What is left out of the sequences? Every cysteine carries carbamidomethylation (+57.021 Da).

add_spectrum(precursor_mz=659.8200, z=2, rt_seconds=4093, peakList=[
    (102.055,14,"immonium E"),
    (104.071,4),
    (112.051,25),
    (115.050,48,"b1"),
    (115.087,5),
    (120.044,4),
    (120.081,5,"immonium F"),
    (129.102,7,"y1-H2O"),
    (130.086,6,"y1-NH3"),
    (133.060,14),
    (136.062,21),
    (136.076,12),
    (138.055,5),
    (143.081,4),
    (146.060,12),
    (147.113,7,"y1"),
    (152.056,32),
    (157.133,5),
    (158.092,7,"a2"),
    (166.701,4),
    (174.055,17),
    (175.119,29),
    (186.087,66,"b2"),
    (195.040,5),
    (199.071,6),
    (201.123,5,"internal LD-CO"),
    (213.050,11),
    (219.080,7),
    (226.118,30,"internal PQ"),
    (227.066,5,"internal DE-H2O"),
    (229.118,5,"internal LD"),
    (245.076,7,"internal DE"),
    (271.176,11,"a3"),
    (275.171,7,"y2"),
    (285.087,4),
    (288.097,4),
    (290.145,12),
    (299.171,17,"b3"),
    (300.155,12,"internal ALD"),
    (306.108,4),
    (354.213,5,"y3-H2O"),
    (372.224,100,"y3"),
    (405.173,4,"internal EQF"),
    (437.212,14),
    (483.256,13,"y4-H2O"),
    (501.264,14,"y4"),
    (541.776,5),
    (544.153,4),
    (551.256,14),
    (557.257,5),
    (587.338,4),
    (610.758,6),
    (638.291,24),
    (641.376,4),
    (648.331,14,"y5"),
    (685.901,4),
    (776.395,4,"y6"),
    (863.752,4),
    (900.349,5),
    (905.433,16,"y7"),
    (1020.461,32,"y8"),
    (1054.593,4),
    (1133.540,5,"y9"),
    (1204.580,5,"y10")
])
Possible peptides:
- [Carbamyl]-AALDEQFEPQK (confidence 99%)
Modified residues: carbamylation on the N-terminus; Monoisotopic mass: 1317.6201 Da; Bonds covered: 10 of 10; Order not shown by the fragments: none

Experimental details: Source species: Homo sapiens. Experimental condition: method: Q Exactive. The protease used was trypsin. These are HCD spectra.